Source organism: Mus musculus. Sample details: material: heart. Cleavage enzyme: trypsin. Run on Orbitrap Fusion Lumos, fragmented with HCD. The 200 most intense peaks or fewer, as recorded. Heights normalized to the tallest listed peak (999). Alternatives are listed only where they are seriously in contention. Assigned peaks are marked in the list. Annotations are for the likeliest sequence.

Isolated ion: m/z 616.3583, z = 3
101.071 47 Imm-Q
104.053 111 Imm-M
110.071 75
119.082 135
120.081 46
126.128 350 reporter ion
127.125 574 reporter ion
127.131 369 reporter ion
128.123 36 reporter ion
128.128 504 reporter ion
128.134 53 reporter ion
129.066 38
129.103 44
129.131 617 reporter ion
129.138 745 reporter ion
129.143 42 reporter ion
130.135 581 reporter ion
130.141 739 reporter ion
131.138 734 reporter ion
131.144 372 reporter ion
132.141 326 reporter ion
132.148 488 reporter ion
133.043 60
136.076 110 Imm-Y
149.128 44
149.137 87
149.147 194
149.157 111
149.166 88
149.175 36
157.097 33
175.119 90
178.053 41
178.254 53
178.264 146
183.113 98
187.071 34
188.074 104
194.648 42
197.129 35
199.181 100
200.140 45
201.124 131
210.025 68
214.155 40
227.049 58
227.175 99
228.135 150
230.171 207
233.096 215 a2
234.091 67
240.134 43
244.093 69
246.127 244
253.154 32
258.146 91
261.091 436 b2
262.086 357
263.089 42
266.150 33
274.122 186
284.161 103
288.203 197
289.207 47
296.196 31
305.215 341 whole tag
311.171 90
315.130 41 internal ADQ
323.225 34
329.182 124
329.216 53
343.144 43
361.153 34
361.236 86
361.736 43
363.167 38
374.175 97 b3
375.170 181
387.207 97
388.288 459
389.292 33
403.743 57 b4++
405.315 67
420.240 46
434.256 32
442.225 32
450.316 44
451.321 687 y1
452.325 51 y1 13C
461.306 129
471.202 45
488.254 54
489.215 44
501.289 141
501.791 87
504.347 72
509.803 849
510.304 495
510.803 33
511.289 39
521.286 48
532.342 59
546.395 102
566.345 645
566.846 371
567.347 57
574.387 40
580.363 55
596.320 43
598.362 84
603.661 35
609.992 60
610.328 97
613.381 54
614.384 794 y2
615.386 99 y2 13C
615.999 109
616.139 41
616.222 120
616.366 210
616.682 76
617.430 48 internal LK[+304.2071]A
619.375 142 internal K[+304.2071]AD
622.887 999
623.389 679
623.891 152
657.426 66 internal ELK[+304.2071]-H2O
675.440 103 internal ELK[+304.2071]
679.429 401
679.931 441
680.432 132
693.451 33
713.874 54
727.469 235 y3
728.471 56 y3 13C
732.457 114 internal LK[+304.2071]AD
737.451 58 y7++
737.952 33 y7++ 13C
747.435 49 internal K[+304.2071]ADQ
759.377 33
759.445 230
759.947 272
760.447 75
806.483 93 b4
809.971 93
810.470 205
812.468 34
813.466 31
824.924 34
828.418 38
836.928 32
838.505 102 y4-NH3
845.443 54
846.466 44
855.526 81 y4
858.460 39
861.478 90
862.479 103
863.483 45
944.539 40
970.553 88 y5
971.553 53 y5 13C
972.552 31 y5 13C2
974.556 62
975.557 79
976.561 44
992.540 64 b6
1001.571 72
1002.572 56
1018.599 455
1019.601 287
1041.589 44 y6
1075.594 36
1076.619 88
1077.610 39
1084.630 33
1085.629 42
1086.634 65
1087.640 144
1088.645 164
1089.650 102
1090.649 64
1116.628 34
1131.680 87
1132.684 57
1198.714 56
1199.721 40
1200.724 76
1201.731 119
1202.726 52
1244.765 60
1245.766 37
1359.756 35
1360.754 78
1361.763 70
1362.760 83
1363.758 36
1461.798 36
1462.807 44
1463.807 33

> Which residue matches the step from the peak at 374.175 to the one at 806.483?
Difference 432.308, in line with lysine (K) with a TMTpro tag (residue mass 432.302).

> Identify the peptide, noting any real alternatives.
* MELK[+304.2071]ADQLYK[+304.2071] [99%]

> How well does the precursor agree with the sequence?
The m/z calculates to 616.3579, so the error is +0.6 ppm.

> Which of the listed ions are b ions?
b2, b3, b4 and b6.